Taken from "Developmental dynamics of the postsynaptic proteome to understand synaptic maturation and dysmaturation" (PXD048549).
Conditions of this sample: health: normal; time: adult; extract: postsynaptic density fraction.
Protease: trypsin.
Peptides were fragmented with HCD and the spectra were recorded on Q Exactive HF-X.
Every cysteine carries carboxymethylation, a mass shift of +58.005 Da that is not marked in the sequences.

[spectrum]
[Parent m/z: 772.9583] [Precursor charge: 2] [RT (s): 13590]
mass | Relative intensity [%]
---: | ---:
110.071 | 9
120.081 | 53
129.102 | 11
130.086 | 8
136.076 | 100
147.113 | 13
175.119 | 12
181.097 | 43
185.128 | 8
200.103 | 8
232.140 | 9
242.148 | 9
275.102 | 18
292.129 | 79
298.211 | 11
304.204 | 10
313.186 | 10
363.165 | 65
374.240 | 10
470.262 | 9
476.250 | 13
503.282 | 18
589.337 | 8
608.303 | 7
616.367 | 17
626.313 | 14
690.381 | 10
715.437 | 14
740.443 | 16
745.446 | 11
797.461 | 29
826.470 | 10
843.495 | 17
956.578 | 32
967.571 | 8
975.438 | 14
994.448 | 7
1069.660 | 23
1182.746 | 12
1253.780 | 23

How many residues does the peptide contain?
Peptide length = 13 residues.

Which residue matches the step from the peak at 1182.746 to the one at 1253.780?
The gap is 71.034, which matches alanine (A), residue mass 71.037.

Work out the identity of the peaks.
129.102 is y1-H2O, 130.086 is y1-NH3, 136.076 is imm. Y, 147.113 is y1, 185.128 is int. AL, 200.103 is int. QA, 242.148 is int. LQ, 275.102 is b2-NH3, 292.129 is b2, 298.211 is int. ALL, 313.186 is int. QAL, 363.165 is b3, 374.240 is y3, 470.262 is int. QVLE, 476.250 is b4, 503.282 is y4, 589.337 is b5, 616.367 is y5, 715.437 is y6, 826.470 is y7-NH3, 843.495 is y7, 956.578 is y8, 1069.660 is y9, 1182.746 is y10, 1253.780 is y11

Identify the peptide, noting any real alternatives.
YQALLLQVLEQVK
Est. probability: 0.99

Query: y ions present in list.
y1, y3, y4, y5, y6, y7, y8, y9, y10 and y11.

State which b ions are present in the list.
b2, b3, b4 and b5.

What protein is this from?
Nesprin-1 (SYNE1, U3E960, Callithrix jacchus), residues 3686 to 3698.

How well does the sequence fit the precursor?
The m/z calculates to 772.9560, so the error is +3.0 ppm.